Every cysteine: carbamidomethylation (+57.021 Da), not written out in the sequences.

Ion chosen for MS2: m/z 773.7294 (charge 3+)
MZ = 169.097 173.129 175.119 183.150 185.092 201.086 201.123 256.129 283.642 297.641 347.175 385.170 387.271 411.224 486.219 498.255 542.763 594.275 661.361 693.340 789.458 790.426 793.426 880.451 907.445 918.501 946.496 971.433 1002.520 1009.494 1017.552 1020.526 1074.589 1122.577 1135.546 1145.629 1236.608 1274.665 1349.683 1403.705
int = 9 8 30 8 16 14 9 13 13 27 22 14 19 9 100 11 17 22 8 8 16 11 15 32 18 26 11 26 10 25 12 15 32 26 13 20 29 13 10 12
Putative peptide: SPAELVTFAEEAGVENASTLRK, probability 0.99
Formula: C100H163N27O36; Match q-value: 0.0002; Protein: Transcription termination factor Rho (rho, A0A1I7NSF4); Observed mass: 2318.166 Da
Ion assignments: 1074.59 = y10, 918.50 = y8, 1145.63 = y11, 185.09 = b2, 789.46 = y7, 385.17 = b4, 256.13 = b3, 1274.67 = y12, 1017.55 = y9, 1403.71 = y13, 498.26 = b5, 411.22 = int. PAEL

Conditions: The sample was obtained from Hyphomicrobium sp. MC8b. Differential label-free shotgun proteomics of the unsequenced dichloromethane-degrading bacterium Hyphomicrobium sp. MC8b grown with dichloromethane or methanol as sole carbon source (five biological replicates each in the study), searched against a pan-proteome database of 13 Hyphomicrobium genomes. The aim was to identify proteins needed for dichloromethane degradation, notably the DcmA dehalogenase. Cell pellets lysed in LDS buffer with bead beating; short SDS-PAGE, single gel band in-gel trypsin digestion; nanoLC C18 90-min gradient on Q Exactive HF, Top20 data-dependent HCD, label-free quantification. Conditions of this sample: strain: MC8b; material: cells; medium: mineral minimal medium; time: exponential phase; genome: PRJEB40967. The sample was digested using trypsin. Mass spectrometer used: Q Exactive HF.